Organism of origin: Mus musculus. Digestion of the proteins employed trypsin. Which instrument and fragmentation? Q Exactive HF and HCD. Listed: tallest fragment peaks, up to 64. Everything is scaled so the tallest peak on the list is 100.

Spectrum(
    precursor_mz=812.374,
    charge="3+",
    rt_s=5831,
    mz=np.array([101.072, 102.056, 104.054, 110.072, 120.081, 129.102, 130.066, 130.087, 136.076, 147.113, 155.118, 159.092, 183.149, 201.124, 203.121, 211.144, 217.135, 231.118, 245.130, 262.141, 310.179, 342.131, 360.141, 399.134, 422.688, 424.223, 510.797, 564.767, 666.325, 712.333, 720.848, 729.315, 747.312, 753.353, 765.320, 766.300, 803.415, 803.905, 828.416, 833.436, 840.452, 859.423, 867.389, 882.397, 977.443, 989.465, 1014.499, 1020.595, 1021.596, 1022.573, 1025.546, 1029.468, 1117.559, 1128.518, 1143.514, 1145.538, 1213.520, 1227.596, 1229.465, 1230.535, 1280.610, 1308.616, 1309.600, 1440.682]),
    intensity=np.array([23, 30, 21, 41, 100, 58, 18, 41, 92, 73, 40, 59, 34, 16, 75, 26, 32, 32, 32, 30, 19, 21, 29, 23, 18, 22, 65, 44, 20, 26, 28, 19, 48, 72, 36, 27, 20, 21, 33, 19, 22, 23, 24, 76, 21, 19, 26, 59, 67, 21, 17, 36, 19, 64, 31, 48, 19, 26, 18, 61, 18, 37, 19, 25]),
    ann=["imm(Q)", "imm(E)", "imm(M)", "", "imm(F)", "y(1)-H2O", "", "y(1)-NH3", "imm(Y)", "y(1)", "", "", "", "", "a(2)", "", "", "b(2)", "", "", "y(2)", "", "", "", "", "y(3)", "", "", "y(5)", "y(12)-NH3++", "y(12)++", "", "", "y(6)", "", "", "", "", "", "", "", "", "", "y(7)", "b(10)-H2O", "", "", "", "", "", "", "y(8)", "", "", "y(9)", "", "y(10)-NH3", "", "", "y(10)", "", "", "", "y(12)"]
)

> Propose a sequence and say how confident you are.
* VMPFSTACGTPLSNFESNQNYK (confident)